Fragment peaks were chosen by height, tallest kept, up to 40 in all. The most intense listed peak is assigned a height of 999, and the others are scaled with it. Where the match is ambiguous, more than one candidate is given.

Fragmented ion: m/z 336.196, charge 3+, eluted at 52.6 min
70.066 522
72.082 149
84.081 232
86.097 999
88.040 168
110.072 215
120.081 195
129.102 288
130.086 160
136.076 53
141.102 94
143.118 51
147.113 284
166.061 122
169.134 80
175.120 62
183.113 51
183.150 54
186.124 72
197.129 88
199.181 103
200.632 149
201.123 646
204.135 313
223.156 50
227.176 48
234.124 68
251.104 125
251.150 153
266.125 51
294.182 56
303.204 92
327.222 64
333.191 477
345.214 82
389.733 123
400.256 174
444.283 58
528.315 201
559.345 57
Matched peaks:
  147.113 y1+ +K
  204.135 y2+ +G
  303.204 y3+ +V
  400.256 y4+ +P
  200.632 y4++
  528.315 y6+ +GA
  333.191 y7++ +H
  389.733 y8++ +I
  129.102 y1-H2O+
  130.086 y1-NH3+
  186.124 y2-H2O+
  88.040 a1+
  201.123 a2+
  169.134 internal PV-CO
  197.129 internal PV
  199.181 internal LI-CO
  223.156 internal IH-CO
  227.176 internal LI
  251.150 internal IH
  266.125 internal HGA
  70.066 immonium P
  72.082 immonium V
  84.081 immonium K-NH3
  86.097 immonium L/I
  110.072 immonium H
ID: DLIHGAPVGK (confidence 90%)
Modified residues: none | Chemical formula: C45H75N13O13 | Calculated monoisotopic mass: 1005.5607 Da | Matched intensity: 83% | Bonds covered: 7 of 9 | Neutral mass: 1005.566 Da

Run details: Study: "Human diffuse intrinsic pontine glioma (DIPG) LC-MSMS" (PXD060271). The sample material stems from Homo sapiens. Enzyme used for proteolysis: trypsin. Peptides were fragmented with HCD and the spectra were recorded on Q Exactive HF.